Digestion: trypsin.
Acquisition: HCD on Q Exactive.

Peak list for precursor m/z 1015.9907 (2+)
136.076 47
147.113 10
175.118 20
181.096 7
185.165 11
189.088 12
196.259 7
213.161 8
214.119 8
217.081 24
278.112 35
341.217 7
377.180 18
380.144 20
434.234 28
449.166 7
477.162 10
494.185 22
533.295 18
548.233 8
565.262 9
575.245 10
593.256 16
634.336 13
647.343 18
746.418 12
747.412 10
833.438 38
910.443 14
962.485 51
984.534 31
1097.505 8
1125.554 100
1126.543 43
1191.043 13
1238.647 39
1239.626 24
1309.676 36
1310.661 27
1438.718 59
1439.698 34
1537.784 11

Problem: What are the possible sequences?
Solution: SEYNVEALYESVNVSTAR (prob. 99%)

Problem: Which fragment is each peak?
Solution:
y1	175.118
y4	434.234
y5	533.295
y6	647.343
y7	746.418
y8	833.438
y9	962.485
y10	1125.554
y11	1238.647
y12	1309.676
y13	1438.718
y14	1537.784
b2	217.081
b3	380.144
b4	494.185
b5	593.256
b4-NH3	477.162
b5-H2O	575.245
a2	189.088
a5	565.262
int(NV)	214.119
int(YN)	278.112
int(YNV)	377.180
imm. Y	136.076

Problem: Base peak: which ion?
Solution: That's y10 at m/z 1125.554, in other words the last 10 residues (YESVNVSTAR), charge 1+.

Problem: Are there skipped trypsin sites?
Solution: Zero missed sites.

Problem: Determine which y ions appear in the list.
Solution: y1, y4, y5, y6, y7, y8, y9, y10, y11, y12, y13 and y14.